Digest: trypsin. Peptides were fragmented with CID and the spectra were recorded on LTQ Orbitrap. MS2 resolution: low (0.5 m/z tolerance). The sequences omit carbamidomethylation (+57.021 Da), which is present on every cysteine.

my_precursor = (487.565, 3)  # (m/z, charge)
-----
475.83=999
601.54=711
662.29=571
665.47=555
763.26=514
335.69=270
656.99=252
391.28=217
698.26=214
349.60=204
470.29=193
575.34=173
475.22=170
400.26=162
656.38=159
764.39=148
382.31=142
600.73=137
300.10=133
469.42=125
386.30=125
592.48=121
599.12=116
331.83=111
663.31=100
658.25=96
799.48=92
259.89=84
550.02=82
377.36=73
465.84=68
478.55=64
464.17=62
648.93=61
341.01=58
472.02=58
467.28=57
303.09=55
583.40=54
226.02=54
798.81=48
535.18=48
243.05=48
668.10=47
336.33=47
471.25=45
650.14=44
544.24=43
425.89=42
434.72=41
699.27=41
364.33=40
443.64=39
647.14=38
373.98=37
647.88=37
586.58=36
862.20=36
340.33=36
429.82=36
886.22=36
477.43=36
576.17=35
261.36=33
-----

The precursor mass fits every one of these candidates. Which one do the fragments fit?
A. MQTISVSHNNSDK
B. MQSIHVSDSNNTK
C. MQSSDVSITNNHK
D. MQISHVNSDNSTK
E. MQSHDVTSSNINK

E
Count the b and y ions that match: 6 for A, 6 for B, 5 for C, 5 for D and 23 for E.

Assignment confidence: 99%
Peak annotations: 575.34: y5; 662.29: y6; 331.83: y6^2; 763.26: y7; 382.31: y7^2; 601.54: y11^2; 665.47: y12^2; 259.89: b2; 599.12: b5; 300.10: b5^2; 698.26: b6; 349.60: b6^2; 799.48: b7; 400.26: b7^2; 886.22: b8; 443.64: b8^2; 544.24: b10^2; 600.73: b11^2; 658.25: b12^2; 470.29: y4-H2O; 656.38: y12-H2O^2; 391.28: b7-H2O^2; 576.17: y5 iso1; 663.31: y6 iso1; 699.27: b6 iso1; 764.39: y7 iso1